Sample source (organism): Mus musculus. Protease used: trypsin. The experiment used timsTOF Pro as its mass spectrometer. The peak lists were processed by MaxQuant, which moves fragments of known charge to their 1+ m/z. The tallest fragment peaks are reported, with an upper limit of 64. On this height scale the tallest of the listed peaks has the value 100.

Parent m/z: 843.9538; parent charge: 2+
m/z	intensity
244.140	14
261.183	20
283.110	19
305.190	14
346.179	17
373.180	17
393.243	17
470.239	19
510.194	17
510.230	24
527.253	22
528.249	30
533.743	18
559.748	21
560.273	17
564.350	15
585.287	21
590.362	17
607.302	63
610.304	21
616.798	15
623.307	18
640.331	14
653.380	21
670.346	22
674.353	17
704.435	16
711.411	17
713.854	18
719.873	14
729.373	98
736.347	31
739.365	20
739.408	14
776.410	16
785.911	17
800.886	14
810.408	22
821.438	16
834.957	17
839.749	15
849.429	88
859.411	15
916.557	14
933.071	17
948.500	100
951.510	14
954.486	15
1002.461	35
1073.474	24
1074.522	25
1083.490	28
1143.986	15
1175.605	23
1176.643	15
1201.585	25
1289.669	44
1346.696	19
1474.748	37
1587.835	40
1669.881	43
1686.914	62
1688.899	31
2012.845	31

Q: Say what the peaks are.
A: y2-H2O 244.14; y5 607.30; a7 711.41; y13-NH3++ 729.37; y6 736.35; b7 739.41; y14-NH3++ 785.91; parent-H2O++ 834.96; y7 849.43; y8 948.50; y11 1289.67; y12 1346.70; y13 1474.75; y14 1587.84

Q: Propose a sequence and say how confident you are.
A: VLQGNNIVLEHHASR
Match confidence: 99%

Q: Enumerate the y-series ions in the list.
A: y5, y6, y7, y8, y11, y12, y13 and y14.